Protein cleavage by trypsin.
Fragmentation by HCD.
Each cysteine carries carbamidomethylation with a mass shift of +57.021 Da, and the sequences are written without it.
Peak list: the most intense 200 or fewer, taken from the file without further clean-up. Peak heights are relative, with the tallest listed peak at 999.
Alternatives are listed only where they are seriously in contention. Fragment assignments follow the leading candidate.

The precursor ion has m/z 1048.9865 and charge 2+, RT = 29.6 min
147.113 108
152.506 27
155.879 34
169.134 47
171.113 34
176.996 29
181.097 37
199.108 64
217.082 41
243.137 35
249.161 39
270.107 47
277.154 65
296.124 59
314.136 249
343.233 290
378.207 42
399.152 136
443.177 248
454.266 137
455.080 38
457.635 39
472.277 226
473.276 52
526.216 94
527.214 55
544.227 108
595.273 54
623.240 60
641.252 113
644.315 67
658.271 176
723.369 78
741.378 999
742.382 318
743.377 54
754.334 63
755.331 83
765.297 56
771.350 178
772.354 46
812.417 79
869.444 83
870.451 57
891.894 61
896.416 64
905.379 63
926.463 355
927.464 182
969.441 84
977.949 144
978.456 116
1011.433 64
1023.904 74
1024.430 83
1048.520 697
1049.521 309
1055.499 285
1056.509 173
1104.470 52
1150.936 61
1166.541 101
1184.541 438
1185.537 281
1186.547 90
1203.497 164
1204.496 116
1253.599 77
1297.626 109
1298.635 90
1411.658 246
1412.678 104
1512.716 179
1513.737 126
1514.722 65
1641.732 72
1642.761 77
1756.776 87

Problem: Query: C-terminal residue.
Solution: Lysine, symbol K.

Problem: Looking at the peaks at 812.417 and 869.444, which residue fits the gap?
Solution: They sit 57.027 apart, and that matches glycine (G) (residue mass 57.021).

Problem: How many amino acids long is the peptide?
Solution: Length: 21 residues.

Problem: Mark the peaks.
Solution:
147.113,y1+ +K
343.233,y3+ +PV
472.277,y4+ +E
644.315,y6+ +GD
741.378,y7+ +P
812.417,y8+ +A
869.444,y9+ +G
926.463,y10+ +G
1055.499,y11+ +E
1184.541,y12+ +E
1297.626,y13+ +I
1411.658,y14+ +N
1512.716,y15+ +T
1641.732,y16+ +E
1756.776,y17+ +D
977.949,y19++ +PT
454.266,y4-H2O+
723.369,y7-H2O+
1166.541,y12-H2O+
969.441,y19-NH3++
171.113,internal PT-CO
181.097,internal PT-H2O
199.108,internal PT
217.082,internal TD
270.107,internal PGD
296.124,internal PTD-H2O
314.136,internal PTD
399.152,internal PGDE
443.177,internal PTDE
544.227,internal PTDET
595.273,internal PGDEPV
658.271,internal PTDETN
473.276,y4+ isotope
742.382,y7+ isotope
870.451,y9+ isotope
927.464,y10+ isotope
978.456,y19++ isotope
1056.509,y11+ isotope
1185.537,y12+ isotope
1186.547,y12+ 2nd isotope
1298.635,y13+ isotope

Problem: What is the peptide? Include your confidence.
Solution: AAPTDETNIEEGGAPGDEPVK (99%)

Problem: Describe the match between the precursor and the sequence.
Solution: From the calculated m/z, 1048.9846, an error of +1.8 ppm follows.

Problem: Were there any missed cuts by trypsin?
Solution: Missed cleavages: none.

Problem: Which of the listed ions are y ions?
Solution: y1, y3, y4, y6, y7, y8, y9, y10, y11, y12, y13, y14, y15, y16, y17 and y19.